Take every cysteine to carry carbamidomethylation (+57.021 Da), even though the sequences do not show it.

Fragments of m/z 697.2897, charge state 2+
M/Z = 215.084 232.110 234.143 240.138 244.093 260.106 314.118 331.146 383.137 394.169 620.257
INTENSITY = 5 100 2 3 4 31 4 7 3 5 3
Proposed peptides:
1) CVANEEAPECSK: probable
Elemental formula: C54H88N16O23S2
Calculated monoisotopic mass: 1392.5650 Da
Precursor error: -0.1 ppm
Matched intensity: 90%
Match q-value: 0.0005
Organism: Anser cygnoides
Precursor neutral mass: 1392.565 Da
Annotation:
- a2, 232.110
- y2, 234.143
- int(NE), 244.093
- b2, 260.106
- b3, 331.146
- y3, 394.169

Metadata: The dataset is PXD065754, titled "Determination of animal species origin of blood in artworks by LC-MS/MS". Sample details: extract: tryptic peptide digest. Peptides were generated by digestion with trypsin. The mass spectrometer was timsTOF HT.